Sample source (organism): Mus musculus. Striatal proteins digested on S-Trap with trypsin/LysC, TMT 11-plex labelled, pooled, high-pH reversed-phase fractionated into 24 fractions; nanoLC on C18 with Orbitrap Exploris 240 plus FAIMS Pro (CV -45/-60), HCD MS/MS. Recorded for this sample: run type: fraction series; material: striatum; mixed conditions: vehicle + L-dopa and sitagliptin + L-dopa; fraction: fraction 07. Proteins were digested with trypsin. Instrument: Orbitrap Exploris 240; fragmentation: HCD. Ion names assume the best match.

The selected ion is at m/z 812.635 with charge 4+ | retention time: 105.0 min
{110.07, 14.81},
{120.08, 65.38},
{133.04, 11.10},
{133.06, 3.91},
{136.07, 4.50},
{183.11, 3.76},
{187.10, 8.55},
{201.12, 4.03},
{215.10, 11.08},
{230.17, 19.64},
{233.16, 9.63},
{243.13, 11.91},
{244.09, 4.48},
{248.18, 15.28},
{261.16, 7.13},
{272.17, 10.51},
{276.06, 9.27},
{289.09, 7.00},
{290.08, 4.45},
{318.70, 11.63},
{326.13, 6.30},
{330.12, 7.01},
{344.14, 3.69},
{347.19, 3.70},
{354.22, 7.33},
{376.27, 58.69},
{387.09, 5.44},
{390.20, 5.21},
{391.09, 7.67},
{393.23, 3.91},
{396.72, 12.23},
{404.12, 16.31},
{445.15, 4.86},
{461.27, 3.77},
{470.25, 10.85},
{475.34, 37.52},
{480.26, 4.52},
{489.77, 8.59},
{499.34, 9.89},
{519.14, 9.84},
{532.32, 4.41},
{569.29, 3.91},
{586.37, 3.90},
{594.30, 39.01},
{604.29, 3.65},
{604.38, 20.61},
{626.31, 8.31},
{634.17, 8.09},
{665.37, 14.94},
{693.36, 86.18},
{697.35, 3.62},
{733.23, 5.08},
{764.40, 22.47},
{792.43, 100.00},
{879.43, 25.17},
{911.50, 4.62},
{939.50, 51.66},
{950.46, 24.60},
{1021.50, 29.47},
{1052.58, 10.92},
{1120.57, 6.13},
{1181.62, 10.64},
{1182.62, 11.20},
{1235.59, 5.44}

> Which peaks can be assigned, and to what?
376.27 (y1 +K(tmt)) | 475.34 (y2 +V) | 604.38 (y3 +E) | 764.40 (y4 +C(cam)) | 879.43 (y5 +D) | 950.46 (y6 +A) | 1021.50 (y7 +A) | 1120.57 (y8 +V) | 1235.59 (y9 +D) | 393.23 (b1 +(tmt)-Y) | 480.26 (b2 +S) | 594.30 (b3 +N) | 693.36 (b4 +V) | 792.43 (b5 +V) | 939.50 (b6 +F) | 1052.58 (b7 +L) | 1181.62 (b8 +E) | 586.37 (y3-H2O) | 665.37 (a4) | 911.50 (a6) | 187.10 (int VD-CO) | 215.10 (int VD) | 233.16 (int FL-CO) | 243.13 (int LE) | 244.09 (int QD) | 261.16 (int FL) | 276.06 (int DC(cam)) | 289.09 (int C(cam)Q) | 290.08 (int C(cam)E) | 326.13 (int EVD-H2O) | 330.12 (int DVD) | 344.14 (int EVD) | 390.20 (int FLE) | 391.09 (int DDC(cam)) | 404.12 (int DC(cam)Q) | 445.15 (int DVDD) | 519.14 (int DDC(cam)Q) | 120.08 (immonium F) | 133.04 (immonium C(cam)) | 136.07 (immonium Y) | 230.17 (tag ion) | 1182.62 (b8 13C)

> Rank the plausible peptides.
{"(tmt)-YSNVVFLEVDVDDC(cam)QDVAADC(cam)EVK(tmt)": "confident"}

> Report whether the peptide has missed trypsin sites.
Zero.

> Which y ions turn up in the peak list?
y1, y2, y3, y4, y5, y6, y7, y8 and y9.